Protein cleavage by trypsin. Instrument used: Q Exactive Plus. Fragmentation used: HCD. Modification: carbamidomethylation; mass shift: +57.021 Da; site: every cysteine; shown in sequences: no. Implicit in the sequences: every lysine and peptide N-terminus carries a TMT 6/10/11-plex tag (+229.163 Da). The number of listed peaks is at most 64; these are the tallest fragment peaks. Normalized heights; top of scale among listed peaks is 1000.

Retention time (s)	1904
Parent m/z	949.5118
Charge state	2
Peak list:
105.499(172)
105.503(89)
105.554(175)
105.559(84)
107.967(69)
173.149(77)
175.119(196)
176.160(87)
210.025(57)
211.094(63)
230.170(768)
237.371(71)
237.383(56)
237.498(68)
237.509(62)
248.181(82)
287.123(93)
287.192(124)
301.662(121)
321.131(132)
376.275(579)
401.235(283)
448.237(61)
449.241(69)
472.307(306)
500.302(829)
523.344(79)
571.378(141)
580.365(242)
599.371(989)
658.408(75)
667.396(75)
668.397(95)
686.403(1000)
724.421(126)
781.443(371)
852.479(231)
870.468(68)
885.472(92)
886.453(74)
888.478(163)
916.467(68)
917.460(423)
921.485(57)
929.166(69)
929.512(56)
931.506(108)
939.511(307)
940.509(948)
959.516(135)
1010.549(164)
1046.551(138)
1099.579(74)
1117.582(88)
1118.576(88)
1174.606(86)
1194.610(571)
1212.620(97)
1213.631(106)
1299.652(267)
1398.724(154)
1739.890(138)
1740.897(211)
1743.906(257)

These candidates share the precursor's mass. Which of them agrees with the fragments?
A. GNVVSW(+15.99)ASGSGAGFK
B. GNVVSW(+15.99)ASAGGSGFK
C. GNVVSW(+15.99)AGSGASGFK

Selected: B, GNVVSW(+15.99)ASAGGSGFK.

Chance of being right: 0.90
What each peak is:
ion	m/z
y1	376.275
y2	523.344
y3	580.365
y4	667.396
y5	724.421
y6	781.443
y7	852.479
y8	939.511
y9	1010.549
y10	1212.620
y11	1299.652
y12	1398.724
b1	287.192
b2	401.235
b3	500.302
b4	599.371
b5	686.403
b6	888.478
b7	959.516
b8	1046.551
b9	1117.582
b10	1174.606
y10-H2O	1194.610
b5-H2O	668.397
b6-H2O	870.468
b9-H2O	1099.579
a3	472.307
a4	571.378
a5	658.408
prec-H2O++	940.509
cleaved tag	230.170
b9 isotope	1118.576
y10 isotope	1213.631